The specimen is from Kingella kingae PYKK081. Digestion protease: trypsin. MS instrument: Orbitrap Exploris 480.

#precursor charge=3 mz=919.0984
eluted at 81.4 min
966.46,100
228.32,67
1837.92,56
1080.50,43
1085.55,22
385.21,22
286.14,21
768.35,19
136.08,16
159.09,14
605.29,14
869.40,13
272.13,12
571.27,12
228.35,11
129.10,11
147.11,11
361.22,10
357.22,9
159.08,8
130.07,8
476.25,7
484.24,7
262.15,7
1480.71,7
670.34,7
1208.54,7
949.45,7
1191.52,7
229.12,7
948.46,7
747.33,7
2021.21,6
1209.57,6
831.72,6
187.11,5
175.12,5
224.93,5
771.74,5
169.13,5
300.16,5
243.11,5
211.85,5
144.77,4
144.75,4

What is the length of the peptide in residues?
Length: 26 residues.

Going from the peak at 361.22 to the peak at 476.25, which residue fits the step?
Between the peaks lies a gap of 115.03, matching aspartate (D), for which the residue mass is 115.03.

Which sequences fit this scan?
IDGVIDAVSGYANGNTQNPTYEDVSR - 99%

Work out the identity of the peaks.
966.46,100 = y_8
228.32,67 = ?
1837.92,56 = ?
1080.50,43 = y_9
1085.55,22 = ?
385.21,22 = b_4
286.14,21 = b_3
768.35,19 = y_6
136.08,16 = Y immonium
159.09,14 = ?
605.29,14 = y_5
869.40,13 = y_7
272.13,12 = internal-DGV
571.27,12 = ?
228.35,11 = ?
129.10,11 = ?
147.11,11 = ?
361.22,10 = y_3
357.22,9 = a_4
159.08,8 = ?
130.07,8 = ?
476.25,7 = y_4
484.24,7 = ?
262.15,7 = y_2
1480.71,7 = ?
670.34,7 = ?
1208.54,7 = ?
949.45,7 = ?
1191.52,7 = y_10-NH3
229.12,7 = b_2
948.46,7 = ?
747.33,7 = ?
2021.21,6 = ?
1209.57,6 = ?
831.72,6 = ?
187.11,5 = internal-VS
175.12,5 = y_1
224.93,5 = ?
771.74,5 = ?
169.13,5 = ?
300.16,5 = internal-IDA
243.11,5 = internal-QN
211.85,5 = ?
144.77,4 = ?
144.75,4 = ?

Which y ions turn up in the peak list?
y1, y2, y3, y4, y5, y6, y7, y8 and y9.

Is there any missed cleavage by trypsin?
Zero.

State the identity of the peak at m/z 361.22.
The peak at m/z 361.22 is y_3: the last 3 residues (VSR), charge 1+.